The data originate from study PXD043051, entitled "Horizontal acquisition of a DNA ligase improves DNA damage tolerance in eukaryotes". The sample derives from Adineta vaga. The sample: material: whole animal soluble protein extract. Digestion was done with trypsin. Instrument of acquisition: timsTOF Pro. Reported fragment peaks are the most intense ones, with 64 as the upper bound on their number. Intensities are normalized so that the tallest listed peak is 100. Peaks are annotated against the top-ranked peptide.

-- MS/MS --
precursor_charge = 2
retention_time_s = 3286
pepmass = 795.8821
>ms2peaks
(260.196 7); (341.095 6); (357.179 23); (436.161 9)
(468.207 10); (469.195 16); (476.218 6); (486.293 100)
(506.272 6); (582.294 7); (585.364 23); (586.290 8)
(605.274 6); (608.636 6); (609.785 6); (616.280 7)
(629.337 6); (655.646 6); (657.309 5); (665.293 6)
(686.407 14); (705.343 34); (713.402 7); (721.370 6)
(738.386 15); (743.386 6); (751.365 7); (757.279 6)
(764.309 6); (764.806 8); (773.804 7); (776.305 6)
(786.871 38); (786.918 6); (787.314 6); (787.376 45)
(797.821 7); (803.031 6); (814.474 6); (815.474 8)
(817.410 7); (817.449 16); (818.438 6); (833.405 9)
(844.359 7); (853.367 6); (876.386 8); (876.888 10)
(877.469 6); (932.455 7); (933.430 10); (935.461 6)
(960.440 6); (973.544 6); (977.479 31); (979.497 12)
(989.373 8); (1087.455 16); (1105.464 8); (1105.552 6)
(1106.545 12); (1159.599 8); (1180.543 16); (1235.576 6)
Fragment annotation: y2 +IK at 260.196; y4 +PE at 486.293; y5 +V at 585.364; y6 +T at 686.407; y7 +M at 817.449; y8 +C[Carbamidomethyl] at 977.479; y9 +Q at 1105.552; b3 +QDI at 357.179; b9 at 1105.464; y8-NH3 at 960.440; b4-H2O at 468.207; b4-NH3 at 469.195; b6-NH3 at 757.279; b8-NH3 at 989.373; b9-H2O at 1087.455; precursor-H2O^2+ at 786.871; precursor-NH3^2+ at 787.376
Shortlist:
1) QDIEQC[Carbamidomethyl]MTVPEIK	99%
Elemental formula: C66H111N17O24S2 | Calculated mass: 1589.7429 Da | Share of listed intensity explained: 50% | Neutral mass: 1589.750 Da | Stretches of unproven order: Q1-I3, P10-E11, I12-K13